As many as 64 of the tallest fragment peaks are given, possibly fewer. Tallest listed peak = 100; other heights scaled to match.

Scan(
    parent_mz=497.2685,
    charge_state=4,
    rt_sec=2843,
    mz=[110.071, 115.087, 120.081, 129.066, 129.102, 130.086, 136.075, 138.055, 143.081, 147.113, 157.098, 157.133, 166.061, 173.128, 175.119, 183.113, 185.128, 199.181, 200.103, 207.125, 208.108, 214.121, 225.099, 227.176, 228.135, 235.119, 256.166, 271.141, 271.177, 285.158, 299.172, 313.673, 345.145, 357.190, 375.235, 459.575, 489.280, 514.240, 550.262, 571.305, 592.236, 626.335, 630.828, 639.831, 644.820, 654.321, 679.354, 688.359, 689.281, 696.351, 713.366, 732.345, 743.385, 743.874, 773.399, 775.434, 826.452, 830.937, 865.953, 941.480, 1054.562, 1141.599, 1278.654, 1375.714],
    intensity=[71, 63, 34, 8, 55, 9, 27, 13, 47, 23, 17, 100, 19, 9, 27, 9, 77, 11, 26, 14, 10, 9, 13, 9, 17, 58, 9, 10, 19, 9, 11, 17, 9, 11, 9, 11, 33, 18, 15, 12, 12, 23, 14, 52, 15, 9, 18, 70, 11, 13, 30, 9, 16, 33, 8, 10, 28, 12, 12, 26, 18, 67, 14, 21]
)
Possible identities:
* LAAAGVQPHSLDLSHNSLR (confidence 0.99)
Mods: none
Mass error: +0.3 ppm
Explained intensity: 79%
Bonds covered: 13 of 18
Species: Homo sapiens
Neutral mass: 1985.045 Da
Termini: one end was not made by the enzyme
Residues the ladder does not order: L1-A2, A4-Q7, S17-L18
Peak labels:
175.119	y1
375.235	y3
489.280	y4
626.335	y5
313.673	y5^2
713.366	y6
357.190	y6^2
826.452	y7
941.480	y8
1054.562	y9
1141.599	y10
571.305	y10^2
1278.654	y11
639.831	y11^2
1375.714	y12
688.359	y12^2
865.953	y16^2
185.128	b2
256.166	b3
271.177	y2-NH3
630.828	y11-H2O^2
679.354	y12-H2O^2
743.385	y13-H2O^2
743.874	y13-NH3^2
157.133	a2
115.087	int(AA-CO)
129.066	int(AG)
129.102	int(GV-CO)
143.081	int(AA)
157.098	int(GV)
200.103	int(AAG)
207.125	int(PH-CO)
214.121	int(AAA)
225.099	int(HS)
228.135	int(VQ)
235.119	int(PH)
271.141	int(AAAG)
285.158	int(GVQ)
299.172	int(AAGV)
550.262	int(PHSLD)
110.071	immonium H

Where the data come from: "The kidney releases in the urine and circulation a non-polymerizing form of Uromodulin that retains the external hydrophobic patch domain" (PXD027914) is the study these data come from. Source species: Homo sapiens. Sample conditions: material: urine; method: Orbitrap Exploris 480, FAIMS 3 compensation voltages, 180 min gradient. The peptides result from digestion with trypsin. Fragmentation used: HCD.